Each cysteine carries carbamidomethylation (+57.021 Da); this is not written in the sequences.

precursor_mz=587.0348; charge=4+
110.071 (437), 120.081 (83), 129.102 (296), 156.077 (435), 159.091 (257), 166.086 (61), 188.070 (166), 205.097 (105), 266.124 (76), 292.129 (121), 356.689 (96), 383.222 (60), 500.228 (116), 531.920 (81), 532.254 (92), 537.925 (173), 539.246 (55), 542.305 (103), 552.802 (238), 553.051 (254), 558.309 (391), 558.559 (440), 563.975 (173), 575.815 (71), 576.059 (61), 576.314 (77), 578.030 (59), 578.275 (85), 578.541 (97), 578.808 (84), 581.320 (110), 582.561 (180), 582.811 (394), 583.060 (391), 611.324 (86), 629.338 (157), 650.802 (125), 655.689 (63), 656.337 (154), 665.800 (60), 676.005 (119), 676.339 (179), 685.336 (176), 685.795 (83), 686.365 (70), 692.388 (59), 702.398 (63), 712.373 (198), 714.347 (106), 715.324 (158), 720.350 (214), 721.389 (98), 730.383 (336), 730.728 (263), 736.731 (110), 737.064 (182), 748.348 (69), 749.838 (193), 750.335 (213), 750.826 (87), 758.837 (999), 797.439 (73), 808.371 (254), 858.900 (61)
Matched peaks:
- 110.07: immonium H
- 159.09: immonium W
- 205.10: y1
- 292.13: y2
- 356.69: b8-H2O++
- 539.25: y13+++
- 542.31: b6
- 611.32: b7-H2O
- 629.34: b7
- 650.80: y10++
- 685.34: b19+++
- 712.37: b8-H2O
- 714.35: b20+++
- 715.32: y11++
- 730.38: b8
- 749.84: y12-H2O++
- 750.34: y12-H2O++ iso1
- 758.84: y12++
- 808.37: y13++
- 858.90: y14++
Proposed peptide: LARGSGSTVSEAECRRAQHSW
Estimated confidence: 90%
Not ruled out: none found
Elemental formula: C95H153N35O33S
Calculated mass: 2344.1091 Da
Precursor error: +0.4 ppm
Bonds covered: 8 of 20
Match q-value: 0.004
Organism: Homo sapiens
Neutral mass: 2344.110 Da
Residues the ladder does not order: L1-G6, A12-H19

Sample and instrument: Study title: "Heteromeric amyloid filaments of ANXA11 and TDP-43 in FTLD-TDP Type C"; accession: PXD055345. The material is from Homo sapiens. The sample: material: prefrontal cortex, sarkosyl-insoluble filament extract; clinical group: FTLD-TDP type C; extract: sarkosyl-insoluble, chymotrypsin digest; fraction: 3. Digestion enzyme: chymotrypsin. For these measurements the instrument was Q Exactive Plus and fragmentation was done by HCD.